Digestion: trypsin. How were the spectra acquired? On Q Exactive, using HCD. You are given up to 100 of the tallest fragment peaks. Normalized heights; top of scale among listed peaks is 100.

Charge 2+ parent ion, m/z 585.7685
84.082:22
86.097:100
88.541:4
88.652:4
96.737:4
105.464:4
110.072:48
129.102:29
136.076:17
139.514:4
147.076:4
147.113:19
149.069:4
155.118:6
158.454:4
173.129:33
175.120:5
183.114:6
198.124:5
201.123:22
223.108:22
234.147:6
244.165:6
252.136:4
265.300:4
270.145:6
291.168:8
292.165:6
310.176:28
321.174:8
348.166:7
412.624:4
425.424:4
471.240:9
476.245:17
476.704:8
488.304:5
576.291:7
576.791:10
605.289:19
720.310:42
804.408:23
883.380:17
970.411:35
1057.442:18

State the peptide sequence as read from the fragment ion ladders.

From precursor m/z 585.7685 and charge 2+, the neutral mass comes to 1169.522 Da.

Stepping through the y ions from the C-terminus, beginning from water plus a proton (19.018):
y1 147.113: +128.095 = K
y2 234.147: +87.034 = S
y3 291.168: +57.021 = G
y5 476.245: +185.077 = possibly A + N, or G + Q (order not shown)
y6 605.289: +129.044 = E
y7 720.310: +115.021 = D
y8 883.380: +163.070 = Y
y9 970.411: +87.031 = S
y10 1057.442: +87.031 = S
MH+ exceeds the last y ion by 113.09, corresponding to L/I

From these steps alone: LSSYDE<gap 185.077>GSK. Leu and Ile weigh the same, so both are written L.

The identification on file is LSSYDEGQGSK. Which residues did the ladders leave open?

GQ accounts for the 185.077 gap (calc. 185.080).
Whole peptide: calculated 1169.520 Da, measured 1169.522.

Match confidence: almost certain
Peak annotations: [(86.097, "L/I immonium"), (720.310, "y7"), (970.411, "y9"), (173.129, "a2"), (129.102, "y1-H2O"), (84.082, "K-NH3 immonium"), (201.123, "b2"), (605.289, "y6"), (147.113, "y1"), (1057.442, "y10"), (476.245, "y5"), (883.380, "y8"), (136.076, "Y immonium"), (476.704, "y9-H2O^2"), (291.168, "y3"), (270.145, "b3-H2O"), (183.114, "b2-H2O"), (234.147, "y2")]